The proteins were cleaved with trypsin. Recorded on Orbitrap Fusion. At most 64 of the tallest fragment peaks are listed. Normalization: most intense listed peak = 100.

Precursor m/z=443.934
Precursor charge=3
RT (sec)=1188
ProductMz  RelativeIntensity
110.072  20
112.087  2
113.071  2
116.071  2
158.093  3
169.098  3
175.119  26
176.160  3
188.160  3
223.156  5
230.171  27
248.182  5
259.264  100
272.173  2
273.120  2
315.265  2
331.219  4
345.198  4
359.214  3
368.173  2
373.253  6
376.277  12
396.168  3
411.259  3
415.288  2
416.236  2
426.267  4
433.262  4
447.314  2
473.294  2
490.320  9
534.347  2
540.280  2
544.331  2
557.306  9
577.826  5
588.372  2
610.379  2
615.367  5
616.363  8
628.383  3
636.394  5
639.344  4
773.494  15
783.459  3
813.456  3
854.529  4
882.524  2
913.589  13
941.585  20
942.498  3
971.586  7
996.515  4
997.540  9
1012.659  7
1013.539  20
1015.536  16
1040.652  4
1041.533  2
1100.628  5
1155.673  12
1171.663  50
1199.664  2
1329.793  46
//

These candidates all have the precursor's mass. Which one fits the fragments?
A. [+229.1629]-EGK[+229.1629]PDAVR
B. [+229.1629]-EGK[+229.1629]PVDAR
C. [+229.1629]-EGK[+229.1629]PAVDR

Pick C, [+229.1629]-EGK[+229.1629]PAVDR.

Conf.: 99%
Fragment matches:
m/z 175.119: y(1)
m/z 557.306: y(5)
m/z 971.586: y(7)
m/z 359.214: b(1)
m/z 416.236: b(2)
m/z 773.494: b(3)
m/z 941.585: b(5)
m/z 1040.652: b(6)
m/z 1155.673: b(7)
m/z 158.093: y(1)-NH3
m/z 273.120: y(2)-NH3
m/z 540.280: y(5)-NH3
m/z 331.219: a(1)
m/z 913.589: a(5)
m/z 1012.659: a(6)
m/z 1329.793: p
m/z 112.087: Imm-R-NH3
m/z 230.171: cleaved tag